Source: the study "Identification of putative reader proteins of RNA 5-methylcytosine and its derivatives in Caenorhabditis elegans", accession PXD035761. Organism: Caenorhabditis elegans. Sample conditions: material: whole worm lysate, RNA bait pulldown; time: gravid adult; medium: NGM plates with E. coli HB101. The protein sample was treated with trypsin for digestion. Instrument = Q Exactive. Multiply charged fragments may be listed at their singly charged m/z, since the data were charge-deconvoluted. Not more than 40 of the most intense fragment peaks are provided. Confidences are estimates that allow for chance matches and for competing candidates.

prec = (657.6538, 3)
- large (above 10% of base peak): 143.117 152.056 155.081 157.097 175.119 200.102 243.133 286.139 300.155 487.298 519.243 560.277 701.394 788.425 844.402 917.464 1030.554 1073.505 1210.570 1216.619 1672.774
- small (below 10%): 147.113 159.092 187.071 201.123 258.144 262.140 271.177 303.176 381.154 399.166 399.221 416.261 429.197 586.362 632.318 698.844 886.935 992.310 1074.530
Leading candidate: GAAVFESVHGTAPDIAGQ[Deamidated]DK
Est. probability: 95%
PTMs: deamidation on Q18
Formula: C85H131N23O31
Monoisotopic mass: 1969.9381 Da
Precursor error: +0.7 ppm
Share of listed intensity explained: 33%
Taxon: Caenorhabditis elegans
Neutral mass: 1969.940 Da
Order not fixed by the main ion series: G1-A3, F5-E6, S7-V8, G10-A12, P13-D14, A16-Q18
Marked peaks: [(147.113, "y1"), (262.140, "y2"), (519.243, "y5"), (632.318, "y6"), (844.402, "y8"), (1073.505, "y11"), (1210.570, "y12"), (698.844, "y14(2+)"), (1672.774, "y16"), (200.102, "b3"), (300.155, "int(DIA)")]